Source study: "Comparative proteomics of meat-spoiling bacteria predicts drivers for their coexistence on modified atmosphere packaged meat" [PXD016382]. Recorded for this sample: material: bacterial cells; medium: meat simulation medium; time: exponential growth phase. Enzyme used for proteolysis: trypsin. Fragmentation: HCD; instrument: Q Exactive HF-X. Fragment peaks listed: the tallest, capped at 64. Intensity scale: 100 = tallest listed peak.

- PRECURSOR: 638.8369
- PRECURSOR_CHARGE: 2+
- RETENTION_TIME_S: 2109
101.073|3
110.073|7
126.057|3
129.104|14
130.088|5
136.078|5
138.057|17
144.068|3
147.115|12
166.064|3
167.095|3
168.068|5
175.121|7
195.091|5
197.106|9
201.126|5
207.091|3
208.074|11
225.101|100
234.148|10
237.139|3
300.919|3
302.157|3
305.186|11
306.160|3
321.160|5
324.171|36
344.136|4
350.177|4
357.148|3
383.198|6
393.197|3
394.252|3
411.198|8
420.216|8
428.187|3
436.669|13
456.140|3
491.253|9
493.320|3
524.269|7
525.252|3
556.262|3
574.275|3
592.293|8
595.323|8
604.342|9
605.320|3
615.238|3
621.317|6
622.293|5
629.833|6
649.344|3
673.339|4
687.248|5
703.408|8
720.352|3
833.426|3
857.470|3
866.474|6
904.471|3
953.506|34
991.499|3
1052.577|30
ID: SHVSYVLADASK (very high)
Modified residues: none
Molecular formula: C56H89N15O19
Calculated mass: 1275.6459 Da
Cleavages seen: 11 of 11
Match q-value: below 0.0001
Residues whose order the peaks leave open: none
Fragment matches:
| m/z | ion |
|---|---|
| 110.073 | imm(H) |
| 129.104 | y1-H2O+ |
| 130.088 | y1-NH3+ |
| 136.078 | imm(Y) |
| 147.115 | y1+ |
| 197.106 | a2+ |
| 207.091 | b2-H2O+ |
| 225.101 | b2+ |
| 234.148 | y2+ |
| 237.139 | internal-HV |
| 305.186 | y3+ |
| 306.160 | b3-H2O+ |
| 324.171 | b3+ |
| 350.177 | internal-VSY |
| 393.197 | b4-H2O+ |
| 420.216 | y4+ |
| 491.253 | y5+ |
| 556.262 | b5-H2O+ |
| 574.275 | b5+ |
| 595.323 | y11++ |
| 604.342 | y6+ |
| 629.833 | prec-H2O++ |
| 673.339 | b6+ |
| 703.408 | y7+ |
| 857.470 | b8+ |
| 866.474 | y8+ |
| 953.506 | y9+ |
| 1052.577 | y10+ |